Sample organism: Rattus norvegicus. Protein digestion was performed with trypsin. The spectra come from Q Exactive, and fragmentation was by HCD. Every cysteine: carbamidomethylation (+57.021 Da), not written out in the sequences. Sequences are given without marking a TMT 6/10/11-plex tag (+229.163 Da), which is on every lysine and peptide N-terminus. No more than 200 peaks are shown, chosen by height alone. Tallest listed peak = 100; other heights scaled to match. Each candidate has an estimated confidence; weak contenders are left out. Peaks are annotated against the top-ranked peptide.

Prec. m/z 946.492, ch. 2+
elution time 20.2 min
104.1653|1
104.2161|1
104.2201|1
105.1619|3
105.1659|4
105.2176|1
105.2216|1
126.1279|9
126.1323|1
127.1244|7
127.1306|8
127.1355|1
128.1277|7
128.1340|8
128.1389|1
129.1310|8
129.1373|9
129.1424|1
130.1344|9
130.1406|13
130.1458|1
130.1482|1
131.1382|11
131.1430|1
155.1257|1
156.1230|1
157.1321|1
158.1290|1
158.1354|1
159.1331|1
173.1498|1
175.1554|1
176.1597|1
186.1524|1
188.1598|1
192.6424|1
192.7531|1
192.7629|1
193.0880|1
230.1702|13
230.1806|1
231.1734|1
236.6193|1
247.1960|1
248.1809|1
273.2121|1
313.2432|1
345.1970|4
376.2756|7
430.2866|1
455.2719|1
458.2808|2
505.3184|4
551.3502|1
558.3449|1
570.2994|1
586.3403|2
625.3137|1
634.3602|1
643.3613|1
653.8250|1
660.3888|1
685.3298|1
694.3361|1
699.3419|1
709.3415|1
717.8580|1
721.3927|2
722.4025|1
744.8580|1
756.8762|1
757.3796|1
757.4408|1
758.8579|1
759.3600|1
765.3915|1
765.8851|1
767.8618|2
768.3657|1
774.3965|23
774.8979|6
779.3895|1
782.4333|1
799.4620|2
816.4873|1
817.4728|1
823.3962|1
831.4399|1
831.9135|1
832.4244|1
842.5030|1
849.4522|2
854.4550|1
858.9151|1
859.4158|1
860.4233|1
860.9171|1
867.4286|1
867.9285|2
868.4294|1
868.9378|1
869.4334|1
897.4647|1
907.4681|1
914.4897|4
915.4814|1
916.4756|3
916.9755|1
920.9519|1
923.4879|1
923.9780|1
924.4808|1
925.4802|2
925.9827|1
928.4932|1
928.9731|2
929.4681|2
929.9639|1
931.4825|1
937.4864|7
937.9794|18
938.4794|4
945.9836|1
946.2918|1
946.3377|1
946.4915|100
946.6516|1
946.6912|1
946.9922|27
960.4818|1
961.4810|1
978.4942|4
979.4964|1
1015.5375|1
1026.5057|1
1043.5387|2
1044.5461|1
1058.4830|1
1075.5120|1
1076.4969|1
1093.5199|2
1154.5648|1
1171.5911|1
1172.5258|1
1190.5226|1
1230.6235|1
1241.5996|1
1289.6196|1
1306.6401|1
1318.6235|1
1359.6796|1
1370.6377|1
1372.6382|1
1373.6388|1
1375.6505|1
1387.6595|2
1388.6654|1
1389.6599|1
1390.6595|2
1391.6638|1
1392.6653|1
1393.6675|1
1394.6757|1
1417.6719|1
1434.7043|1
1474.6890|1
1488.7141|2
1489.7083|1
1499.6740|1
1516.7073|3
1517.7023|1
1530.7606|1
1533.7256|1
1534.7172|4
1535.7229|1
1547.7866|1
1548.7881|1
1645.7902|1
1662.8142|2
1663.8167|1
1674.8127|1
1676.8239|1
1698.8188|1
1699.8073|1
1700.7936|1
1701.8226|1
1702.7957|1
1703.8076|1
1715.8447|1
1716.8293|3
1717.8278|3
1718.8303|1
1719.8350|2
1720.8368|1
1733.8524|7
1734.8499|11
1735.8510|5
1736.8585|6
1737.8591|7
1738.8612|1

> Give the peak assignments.
946.4915	parent++
946.9922	parent++ isotope
774.3965	y(11)++
937.9794	parent-NH3++
130.1406	reporter
230.1702	cleaved tag
131.1382	reporter
126.1279	reporter
130.1344	reporter
129.1373	reporter
128.1340	reporter
127.1306	reporter
129.1310	reporter
127.1244	reporter
937.4864	parent-H2O++
376.2756	y(1)
128.1277	reporter
774.8979	y(11)++ isotope
914.4897	b(6)
938.4794	parent-NH3++ isotope
978.4942	y(6)
505.3184	y(2)
345.1970	b(1)
1516.7073	b(11)
1093.5199	y(7)
1387.6595	b(10)
721.3927	y(4)
849.4522	y(5)
799.4620	b(5)
586.3403	b(3)
1488.7141	a(11)
458.2808	b(2)
1043.5387	b(7)
1547.7866	y(11)
634.3602	y(3)
1517.7023	b(11) isotope
897.4647	b(6)-NH3
960.4818	y(6)-H2O
758.8579	b(11)++
694.3361	b(10)++
653.8250	y(9)++
1015.5375	a(7)
765.8851	y(11)-NH3++
1306.6401	y(9)
832.4244	y(5)-NH3
765.3915	y(11)-H2O++
1171.5911	b(8)
717.8580	y(10)++
1289.6196	y(9)-NH3
558.3449	a(3)
1076.4969	y(7)-NH3
1499.6740	b(11)-NH3
430.2866	a(2)
1530.7606	y(11)-NH3
1388.6654	b(10) isotope
1075.5120	y(7)-H2O
1370.6377	b(10)-NH3
979.4964	y(6) isotope
1026.5057	b(7)-NH3
782.4333	b(5)-NH3
130.1458	reporter
1489.7083	a(11) isotope
1417.6719	y(10)-NH3
131.1430	reporter
831.4399	y(5)-H2O
709.3415	y(10)-NH3++
759.3600	b(11)++ isotope
1154.5648	b(8)-NH3
128.1389	reporter
643.3613	b(4)
127.1355	reporter
625.3137	y(8)++
1548.7881	y(11) isotope
130.1482	reporter
455.2719	internal LQGR
126.1323	reporter
1241.5996	b(9)-NH3
129.1424	reporter
961.4810	y(6)-H2O isotope
1434.7043	y(10)
1044.5461	b(7) isotope
685.3298	b(10)-H2O++
231.1734	cleaved tag isotope
722.4025	y(4) isotope

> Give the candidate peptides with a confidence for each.
DLQGRDEQSEEK
Certainty: confident, 99%

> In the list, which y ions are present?
y1, y2, y3, y4, y5, y6, y7, y8, y9, y10 and y11.

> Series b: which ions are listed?
b1, b2, b3, b4, b5, b6, b7, b8, b10 and b11.